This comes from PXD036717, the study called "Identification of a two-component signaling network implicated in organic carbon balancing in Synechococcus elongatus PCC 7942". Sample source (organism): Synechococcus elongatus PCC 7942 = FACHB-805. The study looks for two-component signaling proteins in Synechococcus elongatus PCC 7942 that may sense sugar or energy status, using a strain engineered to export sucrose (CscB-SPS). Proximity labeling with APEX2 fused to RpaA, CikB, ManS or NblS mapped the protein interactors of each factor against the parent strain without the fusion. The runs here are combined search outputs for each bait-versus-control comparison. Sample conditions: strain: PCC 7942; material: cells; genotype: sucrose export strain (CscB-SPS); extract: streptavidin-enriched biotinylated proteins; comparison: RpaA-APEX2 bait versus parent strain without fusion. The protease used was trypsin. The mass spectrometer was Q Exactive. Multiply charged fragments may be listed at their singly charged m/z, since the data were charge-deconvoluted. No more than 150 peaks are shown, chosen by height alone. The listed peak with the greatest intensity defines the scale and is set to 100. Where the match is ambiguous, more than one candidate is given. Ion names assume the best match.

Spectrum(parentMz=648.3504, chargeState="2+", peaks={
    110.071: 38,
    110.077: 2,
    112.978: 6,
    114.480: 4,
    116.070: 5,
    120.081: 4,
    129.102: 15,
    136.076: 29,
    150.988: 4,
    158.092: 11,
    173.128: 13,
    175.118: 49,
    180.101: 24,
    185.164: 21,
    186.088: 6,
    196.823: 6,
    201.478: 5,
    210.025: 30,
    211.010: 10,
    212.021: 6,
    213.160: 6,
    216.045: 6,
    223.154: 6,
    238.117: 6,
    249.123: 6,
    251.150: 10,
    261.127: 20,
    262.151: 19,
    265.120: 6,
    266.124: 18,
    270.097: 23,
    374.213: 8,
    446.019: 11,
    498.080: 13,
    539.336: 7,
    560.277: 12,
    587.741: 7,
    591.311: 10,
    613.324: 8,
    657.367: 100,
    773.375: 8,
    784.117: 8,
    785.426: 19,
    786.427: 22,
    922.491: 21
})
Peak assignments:
- 175.118: y1+
- 657.367: y7+
- 785.426: y8+
- 922.491: y9+
- 261.127: b2+
- 374.213: b3+
- 158.092: y1-NH3+
- 110.071: imm H
Rank 1: IM(ox)IHQPLGGTGR
Posterior probability: 90%
Could also be: none in contention
Monoisotopic mass: 1294.6816 Da
Intensity explained: 40%
Bonds covered: 5 of 11
Source protein: ATP-dependent Clp protease proteolytic subunit 3 (clpP3, Q9L4P3)
Position in protein: 123-134
Taxon: Synechococcus elongatus
Precursor neutral mass: 1294.686 Da
Residues whose order the peaks leave open: I1-M2, P6-G11